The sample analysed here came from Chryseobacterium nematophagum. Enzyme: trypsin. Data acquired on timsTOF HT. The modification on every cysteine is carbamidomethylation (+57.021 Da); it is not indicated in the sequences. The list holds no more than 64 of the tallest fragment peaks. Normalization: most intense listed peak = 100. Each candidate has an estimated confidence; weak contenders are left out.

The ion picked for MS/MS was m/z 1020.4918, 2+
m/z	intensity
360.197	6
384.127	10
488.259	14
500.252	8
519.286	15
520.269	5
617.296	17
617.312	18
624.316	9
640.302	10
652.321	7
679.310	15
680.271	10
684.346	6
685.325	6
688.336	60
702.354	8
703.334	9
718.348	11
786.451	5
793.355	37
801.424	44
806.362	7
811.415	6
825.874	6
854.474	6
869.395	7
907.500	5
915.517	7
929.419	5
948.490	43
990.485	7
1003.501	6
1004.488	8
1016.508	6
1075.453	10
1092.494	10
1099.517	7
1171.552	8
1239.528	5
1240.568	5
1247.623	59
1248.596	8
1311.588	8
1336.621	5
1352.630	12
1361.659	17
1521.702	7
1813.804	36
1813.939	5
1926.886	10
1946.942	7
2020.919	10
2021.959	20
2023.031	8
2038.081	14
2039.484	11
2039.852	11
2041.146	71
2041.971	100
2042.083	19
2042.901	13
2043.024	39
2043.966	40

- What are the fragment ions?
  360.197 -> y4, 488.259 -> y5, 617.296 -> y6, 688.336 -> y7, 801.424 -> y8, 948.490 -> y9, 1247.623 -> y12, 624.316 -> y12(2+), 1361.659 -> y13, 1521.702 -> y14, 825.874 -> y15(2+), 1813.804 -> y16, 1926.886 -> y17, 519.286 -> b4, 679.310 -> b5, 793.355 -> b6, 1092.494 -> b9, 1352.630 -> b11, 1075.453 -> b9-NH3

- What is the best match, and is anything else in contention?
  LLYECNPMAFLAEQAGGR
Reliability: 0.99
Could also be: none

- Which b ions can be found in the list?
  b4, b5, b6, b9 and b11.